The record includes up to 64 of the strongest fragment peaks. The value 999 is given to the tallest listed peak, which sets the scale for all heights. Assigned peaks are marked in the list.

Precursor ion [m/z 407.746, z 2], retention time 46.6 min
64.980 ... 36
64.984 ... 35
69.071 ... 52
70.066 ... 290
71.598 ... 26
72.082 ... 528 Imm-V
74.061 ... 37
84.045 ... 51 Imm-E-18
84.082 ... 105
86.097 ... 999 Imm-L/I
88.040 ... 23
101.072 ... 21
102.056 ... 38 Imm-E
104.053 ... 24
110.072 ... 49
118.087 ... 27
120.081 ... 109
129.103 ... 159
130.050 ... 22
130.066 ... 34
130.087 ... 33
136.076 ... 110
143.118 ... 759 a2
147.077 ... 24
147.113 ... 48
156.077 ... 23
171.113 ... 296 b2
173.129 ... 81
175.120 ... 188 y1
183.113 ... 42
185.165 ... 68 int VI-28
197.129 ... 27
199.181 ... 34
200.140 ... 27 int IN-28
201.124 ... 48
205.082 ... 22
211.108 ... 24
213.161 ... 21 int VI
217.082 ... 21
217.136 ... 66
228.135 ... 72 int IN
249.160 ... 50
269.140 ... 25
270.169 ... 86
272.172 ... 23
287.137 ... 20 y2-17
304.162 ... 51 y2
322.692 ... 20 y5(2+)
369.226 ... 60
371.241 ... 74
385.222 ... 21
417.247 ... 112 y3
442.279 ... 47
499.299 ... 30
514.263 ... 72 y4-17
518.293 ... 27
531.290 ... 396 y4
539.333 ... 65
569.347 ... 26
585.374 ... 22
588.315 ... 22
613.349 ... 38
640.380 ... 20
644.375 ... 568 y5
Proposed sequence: AVINLER 95%
Elemental formula: C35H63N11O11 | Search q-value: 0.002 | From protein: Calx-beta domain-containing protein (NEMVEDRAFT_v1g216895, A7SSS2) | Organism: Nematostella vectensis | Neutral mass: 813.477 Da

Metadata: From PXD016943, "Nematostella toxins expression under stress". Taxonomy: Nematostella vectensis. Sample details: material: whole polyps (3 females pooled); strain: North Carolina population; treatment: control (20 °C, normal conditions). Digestion: trypsin. Instrument: Q Exactive; fragmentation: HCD.